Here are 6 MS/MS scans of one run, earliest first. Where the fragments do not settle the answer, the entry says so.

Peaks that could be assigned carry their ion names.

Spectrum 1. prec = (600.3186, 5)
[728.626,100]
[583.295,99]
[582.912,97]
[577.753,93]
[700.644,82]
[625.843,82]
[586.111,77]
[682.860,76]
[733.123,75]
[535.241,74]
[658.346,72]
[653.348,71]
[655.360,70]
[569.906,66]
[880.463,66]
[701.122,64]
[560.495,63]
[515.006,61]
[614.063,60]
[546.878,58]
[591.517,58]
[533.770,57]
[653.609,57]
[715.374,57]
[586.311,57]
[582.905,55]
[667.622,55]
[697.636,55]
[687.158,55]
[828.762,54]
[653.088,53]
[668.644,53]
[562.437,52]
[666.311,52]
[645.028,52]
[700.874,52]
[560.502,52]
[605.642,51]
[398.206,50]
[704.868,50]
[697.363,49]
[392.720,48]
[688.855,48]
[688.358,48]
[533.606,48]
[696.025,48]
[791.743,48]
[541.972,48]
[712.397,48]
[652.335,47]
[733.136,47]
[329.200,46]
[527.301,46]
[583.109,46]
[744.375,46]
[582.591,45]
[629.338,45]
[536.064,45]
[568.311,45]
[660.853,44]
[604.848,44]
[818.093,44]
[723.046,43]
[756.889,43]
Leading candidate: unidentified

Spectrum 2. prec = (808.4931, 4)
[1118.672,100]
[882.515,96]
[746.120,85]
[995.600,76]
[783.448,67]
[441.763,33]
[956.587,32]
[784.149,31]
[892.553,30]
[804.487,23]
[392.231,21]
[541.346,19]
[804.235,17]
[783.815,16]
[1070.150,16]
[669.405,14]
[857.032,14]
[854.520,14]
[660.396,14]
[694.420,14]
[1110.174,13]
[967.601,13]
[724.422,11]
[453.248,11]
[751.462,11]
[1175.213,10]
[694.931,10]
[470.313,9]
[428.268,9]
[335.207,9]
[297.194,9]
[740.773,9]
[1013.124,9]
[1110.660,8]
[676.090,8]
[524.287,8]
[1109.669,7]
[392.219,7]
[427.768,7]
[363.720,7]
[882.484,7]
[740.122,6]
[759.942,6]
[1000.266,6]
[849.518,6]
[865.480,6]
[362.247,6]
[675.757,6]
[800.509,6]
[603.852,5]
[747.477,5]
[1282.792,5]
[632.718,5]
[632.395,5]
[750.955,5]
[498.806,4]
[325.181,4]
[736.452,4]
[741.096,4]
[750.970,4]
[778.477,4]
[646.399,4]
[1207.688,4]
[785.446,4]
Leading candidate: unknown

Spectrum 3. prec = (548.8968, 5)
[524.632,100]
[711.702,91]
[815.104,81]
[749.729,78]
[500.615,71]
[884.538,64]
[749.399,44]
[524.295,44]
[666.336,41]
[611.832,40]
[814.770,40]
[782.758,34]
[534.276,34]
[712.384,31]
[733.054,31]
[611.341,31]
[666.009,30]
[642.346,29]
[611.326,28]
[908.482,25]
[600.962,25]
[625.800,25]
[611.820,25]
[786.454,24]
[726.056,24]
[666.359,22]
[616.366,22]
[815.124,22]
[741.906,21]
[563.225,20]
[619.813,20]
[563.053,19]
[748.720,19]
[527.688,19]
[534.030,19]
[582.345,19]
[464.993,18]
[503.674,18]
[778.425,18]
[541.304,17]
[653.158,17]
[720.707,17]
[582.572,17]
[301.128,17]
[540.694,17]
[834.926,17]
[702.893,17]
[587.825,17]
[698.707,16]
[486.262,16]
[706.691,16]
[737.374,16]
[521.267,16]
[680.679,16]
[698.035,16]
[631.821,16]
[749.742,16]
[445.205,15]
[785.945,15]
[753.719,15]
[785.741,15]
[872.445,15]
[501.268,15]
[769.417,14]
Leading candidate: no confident match

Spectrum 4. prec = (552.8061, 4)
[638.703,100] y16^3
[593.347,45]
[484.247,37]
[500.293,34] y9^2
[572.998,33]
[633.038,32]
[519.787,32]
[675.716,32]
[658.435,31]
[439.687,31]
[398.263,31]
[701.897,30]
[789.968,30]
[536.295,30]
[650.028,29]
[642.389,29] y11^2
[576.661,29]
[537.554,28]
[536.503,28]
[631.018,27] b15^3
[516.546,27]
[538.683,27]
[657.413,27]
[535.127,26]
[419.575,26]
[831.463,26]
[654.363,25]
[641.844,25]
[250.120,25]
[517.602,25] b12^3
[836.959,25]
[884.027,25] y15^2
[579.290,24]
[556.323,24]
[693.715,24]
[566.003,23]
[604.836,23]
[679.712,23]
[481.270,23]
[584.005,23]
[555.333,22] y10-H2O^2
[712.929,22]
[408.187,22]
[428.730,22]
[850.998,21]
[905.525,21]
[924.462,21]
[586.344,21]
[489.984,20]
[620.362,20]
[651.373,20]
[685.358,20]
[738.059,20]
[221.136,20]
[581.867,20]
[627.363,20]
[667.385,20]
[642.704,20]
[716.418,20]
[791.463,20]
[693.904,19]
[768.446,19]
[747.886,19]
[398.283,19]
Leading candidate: FM(+15.99)FLEQLRKHFGIKVPTT
Conf.: fairly confident
Share of listed intensity explained: 16% | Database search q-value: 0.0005

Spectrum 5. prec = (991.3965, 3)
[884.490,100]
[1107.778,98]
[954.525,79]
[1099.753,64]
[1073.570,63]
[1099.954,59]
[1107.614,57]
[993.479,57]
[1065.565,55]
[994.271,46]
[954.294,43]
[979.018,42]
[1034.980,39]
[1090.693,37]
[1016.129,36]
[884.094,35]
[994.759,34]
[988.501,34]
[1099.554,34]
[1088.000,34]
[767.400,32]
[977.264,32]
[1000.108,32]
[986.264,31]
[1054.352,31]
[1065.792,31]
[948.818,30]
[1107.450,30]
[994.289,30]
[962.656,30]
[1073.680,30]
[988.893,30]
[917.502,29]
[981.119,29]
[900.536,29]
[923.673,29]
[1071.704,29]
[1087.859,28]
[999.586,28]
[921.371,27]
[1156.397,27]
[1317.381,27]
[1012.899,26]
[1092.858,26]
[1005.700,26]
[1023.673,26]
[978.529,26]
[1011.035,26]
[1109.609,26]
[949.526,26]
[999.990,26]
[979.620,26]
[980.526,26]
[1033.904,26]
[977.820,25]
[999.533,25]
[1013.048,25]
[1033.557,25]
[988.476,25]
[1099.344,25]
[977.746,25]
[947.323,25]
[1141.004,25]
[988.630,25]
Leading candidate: none found

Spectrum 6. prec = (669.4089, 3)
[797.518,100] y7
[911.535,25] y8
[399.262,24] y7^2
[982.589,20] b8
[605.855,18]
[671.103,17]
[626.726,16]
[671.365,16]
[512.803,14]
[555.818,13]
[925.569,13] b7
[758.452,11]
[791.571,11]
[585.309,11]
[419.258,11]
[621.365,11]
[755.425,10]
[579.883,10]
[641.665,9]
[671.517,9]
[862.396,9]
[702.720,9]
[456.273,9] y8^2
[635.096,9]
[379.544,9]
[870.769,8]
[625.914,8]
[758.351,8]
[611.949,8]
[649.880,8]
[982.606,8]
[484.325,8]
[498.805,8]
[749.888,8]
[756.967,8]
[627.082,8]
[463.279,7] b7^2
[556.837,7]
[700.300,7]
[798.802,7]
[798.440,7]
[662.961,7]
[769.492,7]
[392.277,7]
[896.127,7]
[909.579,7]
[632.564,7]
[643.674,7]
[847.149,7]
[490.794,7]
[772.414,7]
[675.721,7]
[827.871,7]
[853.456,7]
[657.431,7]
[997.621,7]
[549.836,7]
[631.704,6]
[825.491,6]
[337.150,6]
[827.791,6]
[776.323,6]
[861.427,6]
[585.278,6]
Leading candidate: RERLEKIGLNLPAGRRK
Conf.: tentative

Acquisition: The sample was sourced from Mus musculus. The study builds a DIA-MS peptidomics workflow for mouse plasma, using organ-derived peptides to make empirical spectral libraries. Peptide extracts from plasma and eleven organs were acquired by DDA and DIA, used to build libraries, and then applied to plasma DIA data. Experimental condition: material: liver; extract: endogenous peptide extract. No enzymatic digestion preceded the measurement of these peptides. The instrument was timsTOF HT.